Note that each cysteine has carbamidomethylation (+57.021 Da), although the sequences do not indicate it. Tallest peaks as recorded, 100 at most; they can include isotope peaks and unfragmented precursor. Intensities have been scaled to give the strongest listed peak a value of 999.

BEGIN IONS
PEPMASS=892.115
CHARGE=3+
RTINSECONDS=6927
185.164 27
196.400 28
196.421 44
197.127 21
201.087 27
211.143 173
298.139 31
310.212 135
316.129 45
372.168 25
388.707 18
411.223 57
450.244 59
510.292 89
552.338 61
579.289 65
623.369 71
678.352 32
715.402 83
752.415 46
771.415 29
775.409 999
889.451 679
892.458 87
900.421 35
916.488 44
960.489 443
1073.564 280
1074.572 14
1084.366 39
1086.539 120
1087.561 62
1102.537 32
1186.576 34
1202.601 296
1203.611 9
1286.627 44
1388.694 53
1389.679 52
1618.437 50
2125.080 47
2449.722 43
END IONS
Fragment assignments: [(197.127, "int PV"), (201.087, "b2"), (211.143, "int PL"), (298.139, "b3"), (310.212, "int PLV"), (316.129, "int WE"), (372.168, "int WNA"), (411.223, "b4"), (450.244, "y3"), (510.292, "b5"), (552.338, "int PLVLE"), (579.289, "y4"), (623.369, "b6"), (678.352, "y5"), (715.402, "int PLVLEY"), (752.415, "b7"), (775.409, "y6"), (889.451, "y7"), (960.489, "y8"), (1073.564, "y9"), (1074.572, "y9+i"), (1202.601, "y10"), (1203.611, "y10+i"), (1286.627, "b11"), (1388.694, "y11")]
Best match: AEPLVLEYWNAWELANPVEQFR - confident
Modified residues: none | Chemical formula: C126H180N30O35 | Matched intensity: 83% | Bonds covered: 15 of 21 | From protein: MGS207 protein (SMACR_00451, A0A8S8ZTJ9) | Protein positions: 248-269

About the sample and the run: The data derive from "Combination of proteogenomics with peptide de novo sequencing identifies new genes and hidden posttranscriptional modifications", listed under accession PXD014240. The sample was taken from Sordaria macrospora. Conditions of this sample: strain: R19027 (wild type); genotype: wild type; genome: PRJNA391581; material: mycelium; time: 7 days; medium: BMM liquid medium; method: trypsin digestion, pH 8. Peptides were produced with trypsin as the protease.